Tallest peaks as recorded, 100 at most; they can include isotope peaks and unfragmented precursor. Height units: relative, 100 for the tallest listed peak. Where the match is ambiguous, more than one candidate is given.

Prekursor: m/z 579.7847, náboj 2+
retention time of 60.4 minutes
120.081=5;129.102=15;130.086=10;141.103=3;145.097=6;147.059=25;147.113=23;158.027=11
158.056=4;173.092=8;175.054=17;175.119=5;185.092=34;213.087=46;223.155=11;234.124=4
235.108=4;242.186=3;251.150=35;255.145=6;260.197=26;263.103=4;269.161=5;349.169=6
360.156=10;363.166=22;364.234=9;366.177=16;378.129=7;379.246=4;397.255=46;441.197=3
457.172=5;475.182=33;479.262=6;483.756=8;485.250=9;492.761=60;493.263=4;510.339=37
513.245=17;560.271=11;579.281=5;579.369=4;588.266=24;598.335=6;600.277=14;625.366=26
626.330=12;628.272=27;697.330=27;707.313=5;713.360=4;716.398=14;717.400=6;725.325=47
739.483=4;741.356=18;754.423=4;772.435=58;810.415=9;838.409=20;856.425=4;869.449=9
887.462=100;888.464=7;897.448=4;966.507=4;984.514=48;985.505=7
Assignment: [+43.0058]-MPDFDLHLK
Probability correct: 0.99
Other possibilities: none in contention
Mods: carbamylation on the N-terminus; Chemical formula: C52H79N13O15S; Protein match: Neuroblast differentiation-associated protein AHNAK (AHNAK, Q09666); Organism: Homo sapiens; Observed mass: 1157.555 Da
Identified fragments: immonium F at 120.08, y1-H2O at 129.10, y1-NH3 at 130.09, a1 at 147.06, y1 at 147.11, b1 at 175.05, internal-PD-CO at 185.09, internal-PD at 213.09, internal-LH-CO at 223.16, internal-DF-CO at 235.11, y2-H2O at 242.19, internal-LH at 251.15, y2 at 260.20, internal-DF at 263.10, internal-PDF at 360.16, internal-LHL at 364.23, internal-DLH at 366.18, internal-DFD at 378.13, y3-H2O at 379.25, y3 at 397.26, internal-PDFD at 475.18, internal-DLHL at 479.26, y8-H2O 2+ at 483.76, y8 2+ at 492.76, y8 2+ 13C at 493.26, y4 at 510.34, internal-FDLH at 513.25, internal-PDFDL at 588.27, y5 at 625.37, internal-PDFDLH at 725.33, y6-H2O at 754.42, y6 at 772.44, y7-H2O at 869.45, y7 at 887.46, y7 13C at 888.46, y8-H2O at 966.51, y8 at 984.51

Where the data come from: Species sampled: Homo sapiens. Conditions of this sample: clinical group: histologically normal; time: adult; material: CD4+ T cells; extract: basic reversed-phase peptide fractionation; method: basic reversed-phase fractionation, LTQ Orbitrap Elite; fraction: 12. Fragmentation method: HCD.